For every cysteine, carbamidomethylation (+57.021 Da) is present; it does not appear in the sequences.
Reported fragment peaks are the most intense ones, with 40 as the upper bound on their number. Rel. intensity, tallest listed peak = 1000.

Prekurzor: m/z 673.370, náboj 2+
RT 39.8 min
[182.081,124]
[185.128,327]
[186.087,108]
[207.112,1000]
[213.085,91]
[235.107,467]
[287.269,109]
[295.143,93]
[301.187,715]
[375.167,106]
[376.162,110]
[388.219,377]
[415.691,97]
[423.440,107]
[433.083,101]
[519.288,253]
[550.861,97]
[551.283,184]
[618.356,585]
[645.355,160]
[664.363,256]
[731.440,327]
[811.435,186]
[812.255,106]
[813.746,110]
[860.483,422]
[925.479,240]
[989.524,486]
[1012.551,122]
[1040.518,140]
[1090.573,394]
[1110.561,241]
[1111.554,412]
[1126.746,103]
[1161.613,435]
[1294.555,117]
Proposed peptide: LAATEEIVSSLGR
Confidence: secure
PTMs: none | Chemical formula: C57H100N16O21 | Cleavages seen: 7 of 12 | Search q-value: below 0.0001 | Source protein: Thioredoxin-like fold domain-containing protein (CTHT_0051560, G0SDF1) | Position in protein: 204-216 | Protein's organism: Chaetomium thermophilum | Precursor neutral mass: 1344.725 Da | Stretches of unproven order: L1-A2, S9-R13
Assignments:
b2	185.128
y5	519.288
y6	618.356
prec-18^2	664.363
y7	731.440
y8	860.483
y9	989.524
y10	1090.573
y11	1161.613
Further peaks fit a co-eluting peptide: AYANNFLYSPGK (2+, m/z 672.83): b2 235.107, y3 301.187, y4 388.219, y5 551.283, y7 811.435, y8 925.479, y10 1110.561

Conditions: Material from Thermochaetoides thermophila was analysed. Sample details: material: purified mitochondrial complex I. The proteins had been digested by trypsin. Precursors were fragmented using HCD; instrument: Orbitrap Fusion Lumos.